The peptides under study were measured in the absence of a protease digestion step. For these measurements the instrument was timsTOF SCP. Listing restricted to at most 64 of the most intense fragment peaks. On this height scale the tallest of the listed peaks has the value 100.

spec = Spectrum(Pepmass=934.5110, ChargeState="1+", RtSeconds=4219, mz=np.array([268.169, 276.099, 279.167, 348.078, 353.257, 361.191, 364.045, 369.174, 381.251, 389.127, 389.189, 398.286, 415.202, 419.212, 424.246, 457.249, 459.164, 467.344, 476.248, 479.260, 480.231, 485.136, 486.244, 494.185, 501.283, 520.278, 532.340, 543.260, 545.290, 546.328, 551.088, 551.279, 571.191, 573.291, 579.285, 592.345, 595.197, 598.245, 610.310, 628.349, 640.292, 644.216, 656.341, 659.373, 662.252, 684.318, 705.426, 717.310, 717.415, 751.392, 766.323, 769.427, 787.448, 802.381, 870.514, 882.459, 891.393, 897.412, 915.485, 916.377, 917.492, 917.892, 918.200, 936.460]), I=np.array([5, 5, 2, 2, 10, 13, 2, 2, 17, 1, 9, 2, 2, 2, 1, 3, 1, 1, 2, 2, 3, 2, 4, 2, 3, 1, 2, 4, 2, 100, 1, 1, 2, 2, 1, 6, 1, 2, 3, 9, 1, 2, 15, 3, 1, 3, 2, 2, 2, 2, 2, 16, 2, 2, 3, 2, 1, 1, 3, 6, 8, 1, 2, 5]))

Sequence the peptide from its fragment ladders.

From precursor m/z 934.5110 and charge 1+, the neutral mass comes to 933.504 Da.

Beginning at a proton (1.007), read the b ions from the N-terminus:
b ion 276.099: +275.092 = a gap (could be M(+15.99) + Q, in either order)
b ion 389.189: +113.090 = L/I
b ion 486.244: +97.055 = P
b ion 543.260: +57.016 = G
b ion 656.341: +113.081 = L/I
b ion 769.427: +113.086 = L/I
Remaining mass between the last b ion and MH+ - H2O: 147.07 = F

What the steps support is [275.092 Da]LPGLLF; they leave the rest open. Leu and Ile weigh the same, so both are written L.

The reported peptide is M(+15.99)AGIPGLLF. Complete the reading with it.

275.092 Da is M(+15.99)AG, whose residues add up to 275.094.
Total: 933.499 Da calculated, 933.504 Da from the precursor.

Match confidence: very high, 99%
Ions assigned: {"internal GIP": 268.17, "b3": 276.10, "y2": 279.17, "a4": 361.19, "internal IPGL": 381.25, "b4": 389.19, "b6-CH4SO": 479.26, "b5": 486.24, "b6": 543.26, "y5": 546.33, "b7-CH4SO": 592.35, "a7": 628.35, "b7": 656.34, "b8-CH4SO": 705.43, "b8-H2O": 751.39, "b8": 769.43, "y8": 787.45, "p-CH4SO": 870.51, "p-NH3": 917.49}